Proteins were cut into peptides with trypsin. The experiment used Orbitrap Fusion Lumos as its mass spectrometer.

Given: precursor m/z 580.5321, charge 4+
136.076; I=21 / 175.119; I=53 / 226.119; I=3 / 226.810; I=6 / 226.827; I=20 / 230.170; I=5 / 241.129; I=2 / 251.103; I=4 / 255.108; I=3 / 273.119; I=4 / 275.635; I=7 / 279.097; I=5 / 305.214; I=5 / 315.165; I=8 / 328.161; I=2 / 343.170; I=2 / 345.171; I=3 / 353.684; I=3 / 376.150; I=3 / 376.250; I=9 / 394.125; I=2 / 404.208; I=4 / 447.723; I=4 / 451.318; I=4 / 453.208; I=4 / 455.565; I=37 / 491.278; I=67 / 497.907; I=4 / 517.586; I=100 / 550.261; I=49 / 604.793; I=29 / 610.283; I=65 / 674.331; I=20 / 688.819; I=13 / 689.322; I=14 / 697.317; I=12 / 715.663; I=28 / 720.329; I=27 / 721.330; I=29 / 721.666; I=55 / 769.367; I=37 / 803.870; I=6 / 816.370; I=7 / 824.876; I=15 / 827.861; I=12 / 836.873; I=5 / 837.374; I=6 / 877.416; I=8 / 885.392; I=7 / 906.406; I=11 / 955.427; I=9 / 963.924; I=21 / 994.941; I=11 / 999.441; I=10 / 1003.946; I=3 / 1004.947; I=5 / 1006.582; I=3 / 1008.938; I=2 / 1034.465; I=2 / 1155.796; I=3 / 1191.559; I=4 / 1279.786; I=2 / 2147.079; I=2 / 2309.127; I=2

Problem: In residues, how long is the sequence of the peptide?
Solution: 16 residues.

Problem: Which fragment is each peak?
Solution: 136.076 [imm. Y] | 175.119 [y_1] | 251.103 [int(DY-CO)] | 273.119 [y_2-NH3] | 275.635 [y_4++] | 279.097 [int(DY)] | 305.214 [tag ion] | 343.170 [int(ADR)] | 345.171 [y_5-NH3++] | 353.684 [y_5++] | 376.150 [int(PYD)] | 376.250 [b_1] | 394.125 [int(DYD)] | 404.208 [y_6++] | 447.723 [y_7++] | 453.208 [y_3] | 455.565 [y_10+++] | 491.278 [b_2] | 517.586 [y_12+++] | 550.261 [y_4] | 604.793 [y_9++] | 610.283 [y_14+++] | 674.331 [y_10-NH3++] | 715.663 [b_15+++] | 769.367 [b_4] | 824.876 [y_13-NH3++] | 877.416 [y_7-NH3] | 906.406 [y_14-NH3++] | 955.427 [b_6] | 963.924 [y_15-NH3++] | 1191.559 [y_9-NH3]

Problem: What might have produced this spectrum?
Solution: [TMTpro]-ADYDADRWQSTRPYDR (99%)